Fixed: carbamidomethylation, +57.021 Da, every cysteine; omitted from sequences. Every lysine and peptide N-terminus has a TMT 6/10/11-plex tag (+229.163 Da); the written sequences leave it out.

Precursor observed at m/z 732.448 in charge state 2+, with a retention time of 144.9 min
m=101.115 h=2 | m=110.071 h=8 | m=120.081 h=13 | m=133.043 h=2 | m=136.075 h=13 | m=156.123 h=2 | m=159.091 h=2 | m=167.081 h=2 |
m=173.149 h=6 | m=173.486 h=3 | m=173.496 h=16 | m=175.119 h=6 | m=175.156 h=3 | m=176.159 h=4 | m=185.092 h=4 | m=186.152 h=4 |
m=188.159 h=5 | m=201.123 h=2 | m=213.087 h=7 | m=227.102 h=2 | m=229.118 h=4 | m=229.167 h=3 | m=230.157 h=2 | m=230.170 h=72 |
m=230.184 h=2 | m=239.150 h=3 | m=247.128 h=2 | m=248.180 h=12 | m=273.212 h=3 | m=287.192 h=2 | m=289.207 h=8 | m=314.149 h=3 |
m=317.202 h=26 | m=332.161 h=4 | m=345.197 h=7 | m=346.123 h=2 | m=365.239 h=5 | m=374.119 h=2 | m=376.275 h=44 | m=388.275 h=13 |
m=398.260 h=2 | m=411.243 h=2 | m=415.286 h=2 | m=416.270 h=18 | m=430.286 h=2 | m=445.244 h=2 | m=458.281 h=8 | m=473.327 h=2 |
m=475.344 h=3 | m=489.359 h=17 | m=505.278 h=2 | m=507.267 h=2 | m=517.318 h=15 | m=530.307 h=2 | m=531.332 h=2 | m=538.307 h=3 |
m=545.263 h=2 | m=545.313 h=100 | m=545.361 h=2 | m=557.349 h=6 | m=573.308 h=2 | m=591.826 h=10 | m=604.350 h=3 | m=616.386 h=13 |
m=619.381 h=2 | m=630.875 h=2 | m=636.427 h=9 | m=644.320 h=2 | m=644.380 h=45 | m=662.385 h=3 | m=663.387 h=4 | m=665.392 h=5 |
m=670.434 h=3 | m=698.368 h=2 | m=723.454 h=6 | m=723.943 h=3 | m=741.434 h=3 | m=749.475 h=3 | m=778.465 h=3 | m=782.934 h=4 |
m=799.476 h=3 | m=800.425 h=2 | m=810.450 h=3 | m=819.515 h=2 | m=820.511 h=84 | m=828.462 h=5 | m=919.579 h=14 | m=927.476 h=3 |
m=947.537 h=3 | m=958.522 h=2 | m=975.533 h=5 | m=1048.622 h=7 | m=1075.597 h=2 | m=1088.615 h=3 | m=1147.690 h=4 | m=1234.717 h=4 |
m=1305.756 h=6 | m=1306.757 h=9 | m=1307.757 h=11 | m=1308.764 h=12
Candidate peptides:
- SVEVPSFLK (0.99)
Mods: only the fixed ones
Calculated mass: 1462.8801 Da
Intensity explained: 67%
Bonds covered: 8 of 8
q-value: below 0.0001
Precursor neutral mass: 1462.881 Da
Annotated peaks:
y1 376.275
y2 489.359
y3 636.427
y4 723.454
y5 820.511
y6 919.579
y7 1048.622
y8 1147.690
b1 317.202
b2 416.270
b3 545.313
b4 644.380
b5 741.434
b6 828.462
b7 975.533
b8 1088.615
b2-H2O 398.260
b6-H2O 810.450
a1 289.207
a2 388.275
a3 517.318
a4 616.386
a7 947.537
int(PS-H2O) 167.081
int(PS) 185.092
int(VE-CO) 201.123
int(VE) 229.118
int(PSF-H2O) 314.149
int(PSF) 332.161
int(PSFL) 445.244
Imm-F 120.081
cleaved tag 230.170

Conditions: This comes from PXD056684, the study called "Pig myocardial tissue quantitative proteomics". Organism(s): Sus scrofa domesticus. Sample conditions: strain: Large White; material: myocardial tissue. enzyme=trypsin. The mass spectrometer used was Orbitrap Fusion, with HCD as the fragmentation method.